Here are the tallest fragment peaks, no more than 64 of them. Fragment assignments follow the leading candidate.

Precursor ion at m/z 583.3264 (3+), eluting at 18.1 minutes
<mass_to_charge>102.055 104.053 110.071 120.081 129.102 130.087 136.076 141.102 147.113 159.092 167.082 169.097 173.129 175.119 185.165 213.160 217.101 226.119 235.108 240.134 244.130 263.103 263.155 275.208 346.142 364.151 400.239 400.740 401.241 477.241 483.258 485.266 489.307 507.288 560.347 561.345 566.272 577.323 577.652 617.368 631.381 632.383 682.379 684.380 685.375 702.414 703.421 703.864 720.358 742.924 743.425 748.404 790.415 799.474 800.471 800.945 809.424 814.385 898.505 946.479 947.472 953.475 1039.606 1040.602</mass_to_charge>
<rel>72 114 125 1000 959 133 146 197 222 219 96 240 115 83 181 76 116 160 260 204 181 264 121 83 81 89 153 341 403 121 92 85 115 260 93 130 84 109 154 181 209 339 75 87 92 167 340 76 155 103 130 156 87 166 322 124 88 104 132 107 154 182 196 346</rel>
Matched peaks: 175.119 is y1 +R | 263.155 is y4^2+ +RHG | 682.379 is y12^2+ | 898.505 is b8 | 507.288 is y4-H2O | 720.358 is y6-NH3 | 809.424 is y14-NH3^2+ | 577.323 is parent-H2O^3+ | 577.652 is parent-NH3^3+ | 102.055 is Imm-E | 110.071 is Imm-H
ID: LDREITIGIPDRHGR (confidence 0.90)
Theoretical neutral mass: 1746.9489 Da
Mass error: +4.8 ppm
Explained intensity: 12%
Cleavages seen: 4 of 14
Precursor neutral mass: 1746.957 Da
Residues whose order the peaks leave open: L1-R3, E4-G8, I9-D11, R12-G14
Another precursor seems to contribute: FDTVDKPAAPAAATQLK, 3+, precursor 581.98. Ions: 147.113 is y1 | 263.103 is b2 | 364.151 is b3 | 489.307 is y4 | 631.381 is y6 | 702.414 is y7

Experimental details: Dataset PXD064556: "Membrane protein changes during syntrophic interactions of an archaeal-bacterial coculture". Organisms in this study: Nitratidesulfovibrio vulgaris str. Hildenborough and Methanococcus maripaludis S2. The study examines how membrane proteins change when the methanogenic archaeon Methanococcus maripaludis grows in syntrophic coculture with the bacterium Desulfovibrio vulgaris. Monocultures of each partner and cocultures were grown anaerobically in CCMA medium to stationary phase, in 5 biological replicates each, and analysed by label-free proteomics. The digestion used trypsin. Instrument: Orbitrap Exploris 480, HCD.